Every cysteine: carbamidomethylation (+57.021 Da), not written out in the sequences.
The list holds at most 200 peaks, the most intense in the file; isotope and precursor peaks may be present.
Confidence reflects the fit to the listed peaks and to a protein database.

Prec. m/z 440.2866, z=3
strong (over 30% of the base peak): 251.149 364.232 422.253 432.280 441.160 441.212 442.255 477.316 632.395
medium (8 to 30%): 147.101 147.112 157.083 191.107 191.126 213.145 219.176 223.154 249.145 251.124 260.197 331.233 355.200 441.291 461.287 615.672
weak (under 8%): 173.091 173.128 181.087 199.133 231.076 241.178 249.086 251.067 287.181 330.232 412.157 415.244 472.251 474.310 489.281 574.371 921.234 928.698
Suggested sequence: LLHLPLSLTALK, very strong, 98%
Chemical formula: C63H111N15O15 | Theoretical neutral mass: 1317.8384 Da | Mass error: -0.3 ppm | Backbone bonds with an ion: 8 of 11 | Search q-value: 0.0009 | Observed mass: 1317.838 Da
Peaks accounted for: 147.112 [y1], 173.091 [int TA], 223.154 [int LH-CO], 251.149 [int LH], 260.197 [y2], 331.233 [y3], 364.232 [b3], 432.280 [y4], 461.287 [int LHLP], 477.316 [b4], 574.371 [b5], 632.395 [y6]

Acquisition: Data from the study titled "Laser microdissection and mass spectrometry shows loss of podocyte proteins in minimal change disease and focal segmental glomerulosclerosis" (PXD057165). Species of origin: Homo sapiens. Digestion enzyme: trypsin. The instrument in this experiment was Q Exactive.